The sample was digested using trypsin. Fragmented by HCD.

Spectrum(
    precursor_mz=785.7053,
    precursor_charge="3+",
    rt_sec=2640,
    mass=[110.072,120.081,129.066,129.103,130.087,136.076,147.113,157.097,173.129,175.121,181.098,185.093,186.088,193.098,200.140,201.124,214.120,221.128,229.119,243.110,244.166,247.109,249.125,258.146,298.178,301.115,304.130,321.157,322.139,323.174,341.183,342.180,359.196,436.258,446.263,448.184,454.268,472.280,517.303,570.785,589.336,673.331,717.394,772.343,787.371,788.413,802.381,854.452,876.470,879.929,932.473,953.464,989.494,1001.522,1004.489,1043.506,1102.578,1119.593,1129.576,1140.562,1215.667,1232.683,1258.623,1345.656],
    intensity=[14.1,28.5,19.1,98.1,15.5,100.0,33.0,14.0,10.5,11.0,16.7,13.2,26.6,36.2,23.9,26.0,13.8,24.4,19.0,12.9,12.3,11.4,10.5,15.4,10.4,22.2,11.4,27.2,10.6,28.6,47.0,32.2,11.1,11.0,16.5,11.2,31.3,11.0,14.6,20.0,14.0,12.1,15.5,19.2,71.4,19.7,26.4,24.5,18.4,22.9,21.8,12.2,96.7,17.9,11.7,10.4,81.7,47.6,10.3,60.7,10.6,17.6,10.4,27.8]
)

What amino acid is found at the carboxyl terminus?
The residue is lysine (K).

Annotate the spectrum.
y1 (147.113); y5 (589.336); y6 (717.394); y6^2 (359.196); y7 (854.452); y8 (1001.522); y9 (1129.576); y10 (1258.623); y11 (1345.656); y11^2 (673.331); y15^2 (879.929); y16^2 (953.464); b2 (129.066); b3 (186.088); y1-H2O (129.103); y1-NH3 (130.087); internal GQD (301.115); internal GYT-H2O (304.130); internal GYT (322.139); internal NNL (342.180); internal FGQD (448.184); immonium H (110.072); immonium F (120.081); immonium Y (136.076)

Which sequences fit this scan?
GAGYTFGQDISEQFHQTNNLK
Conf.: confident

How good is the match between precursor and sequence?
The computed m/z is 785.7049; the error is therefore +0.6 ppm.

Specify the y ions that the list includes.
y1, y5, y6, y7, y8, y9, y10, y11, y15 and y16.

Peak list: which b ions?
b2 and b3.

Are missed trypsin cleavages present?
The peptide contains none.